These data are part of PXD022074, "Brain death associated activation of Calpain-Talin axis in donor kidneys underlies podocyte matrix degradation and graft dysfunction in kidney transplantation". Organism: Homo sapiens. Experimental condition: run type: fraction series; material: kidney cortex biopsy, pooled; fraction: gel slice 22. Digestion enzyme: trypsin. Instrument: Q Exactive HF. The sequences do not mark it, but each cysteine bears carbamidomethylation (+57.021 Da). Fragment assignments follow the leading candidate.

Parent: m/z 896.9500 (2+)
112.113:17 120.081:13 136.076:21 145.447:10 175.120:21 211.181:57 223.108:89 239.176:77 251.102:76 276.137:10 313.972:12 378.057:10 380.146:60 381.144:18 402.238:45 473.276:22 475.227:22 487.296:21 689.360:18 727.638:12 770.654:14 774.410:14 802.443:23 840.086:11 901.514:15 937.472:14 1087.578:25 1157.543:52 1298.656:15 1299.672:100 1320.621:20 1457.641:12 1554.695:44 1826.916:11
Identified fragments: 175.120 y1 +R | 487.296 y4 +PSK | 774.410 y7 +TGE | 937.472 y8 +Y | 1320.621 y11 +YGY | 239.176 b2 +[Delta:H(2)C(2)]-VL | 402.238 b3 +Y | 473.276 b4 +A | 211.181 a2 | 136.076 immonium Y
Assignment: [Delta:H(2)C(2)]-VLYAYGYYTGEPSKR, 85%
Explained intensity: 31%
Bond coverage: 7 of 14
Protein match: Glutathione S-transferase 3, mitochondrial (MGST3, O14880)
Location: 98-112
Organism: Homo sapiens
Precursor neutral mass: 1791.885 Da